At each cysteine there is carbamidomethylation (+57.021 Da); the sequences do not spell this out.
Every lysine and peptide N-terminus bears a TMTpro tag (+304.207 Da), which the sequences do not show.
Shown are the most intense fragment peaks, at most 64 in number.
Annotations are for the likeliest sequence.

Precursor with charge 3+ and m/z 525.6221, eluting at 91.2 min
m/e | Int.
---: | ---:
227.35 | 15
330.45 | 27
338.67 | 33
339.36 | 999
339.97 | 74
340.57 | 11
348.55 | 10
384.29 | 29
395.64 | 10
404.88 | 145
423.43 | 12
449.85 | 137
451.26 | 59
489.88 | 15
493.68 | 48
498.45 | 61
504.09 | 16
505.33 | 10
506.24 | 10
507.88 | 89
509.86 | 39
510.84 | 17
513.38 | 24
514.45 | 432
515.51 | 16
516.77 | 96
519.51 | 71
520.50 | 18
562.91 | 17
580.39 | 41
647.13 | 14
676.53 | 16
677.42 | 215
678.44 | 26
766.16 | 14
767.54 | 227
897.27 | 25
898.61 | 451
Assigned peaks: {"y1": 451.26, "y2": 580.39, "y3": 677.42, "y3(2+)": 339.36, "y4(2+)": 404.88, "b3": 767.54, "b4": 898.61, "b4(2+)": 449.85, "b5(2+)": 498.45, "y3 13C": 678.44}
Proposed sequence: FWEMPEK
Conf.: very strong, 99%
Modified residues: only the fixed ones; Molecular formula: C62[13C]14H113N11[15N]4O18S; Monoisotopic mass: 1573.8460 Da; Precursor error: -1.0 ppm; Backbone bonds with an ion: 4 of 6; Order not fixed by the main ion series: F1-E3

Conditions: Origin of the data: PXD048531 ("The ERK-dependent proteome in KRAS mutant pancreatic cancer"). Source species: Homo sapiens. Recorded for this sample: material: cultured cells; health: pancreatic ductal adenocarcinoma (KRAS mutant); extract: total peptides (global proteome); multiplexed conditions: SCH772984 1 uM vs vehicle (DMSO), 1 h and 24 h; fraction: 15. Enzyme used for proteolysis: trypsin. MS/MS on Orbitrap Fusion Lumos, fragmentation by CID. Fragment masses are of low resolution, good to about 0.5 m/z.